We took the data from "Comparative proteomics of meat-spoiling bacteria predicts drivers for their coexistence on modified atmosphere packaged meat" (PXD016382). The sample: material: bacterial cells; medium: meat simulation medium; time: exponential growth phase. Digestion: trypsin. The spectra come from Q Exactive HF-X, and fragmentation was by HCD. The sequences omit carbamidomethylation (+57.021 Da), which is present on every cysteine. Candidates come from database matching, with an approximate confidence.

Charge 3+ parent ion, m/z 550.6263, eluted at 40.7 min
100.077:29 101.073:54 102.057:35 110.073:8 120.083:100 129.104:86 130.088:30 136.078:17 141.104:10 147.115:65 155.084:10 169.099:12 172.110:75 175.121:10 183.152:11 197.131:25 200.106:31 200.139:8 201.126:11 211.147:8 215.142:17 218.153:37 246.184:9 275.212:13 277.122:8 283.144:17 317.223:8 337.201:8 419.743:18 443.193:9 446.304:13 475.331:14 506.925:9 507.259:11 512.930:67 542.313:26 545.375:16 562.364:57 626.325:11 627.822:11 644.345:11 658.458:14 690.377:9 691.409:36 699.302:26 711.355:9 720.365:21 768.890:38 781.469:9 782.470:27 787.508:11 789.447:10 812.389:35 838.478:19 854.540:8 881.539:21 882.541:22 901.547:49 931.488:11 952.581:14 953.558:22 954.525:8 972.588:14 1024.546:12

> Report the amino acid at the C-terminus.
Lysine [K].

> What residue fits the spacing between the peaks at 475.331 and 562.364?
The residue matching the gap of 87.033 is serine (S), residue mass 87.032.

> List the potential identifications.
LPGQTEADFESSLKK (0.99)

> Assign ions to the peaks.
101.07 imm. Q, 102.06 imm. E, 120.08 imm. F, 129.10 y1-H2O, 130.09 y1-NH3, 147.12 y1, 183.15 a2, 211.15 b2, 275.21 y2, 283.14 int(PGQ), 337.20 y6-H2O++, 419.74 y7++, 475.33 y4, 512.93 y14+++, 562.36 y5, 626.33 b6, 627.82 y11++, 691.41 y6, 711.36 y13-H2O++, 720.37 y13++, 768.89 y14++, 812.39 b8, 838.48 y7, 1024.55 y9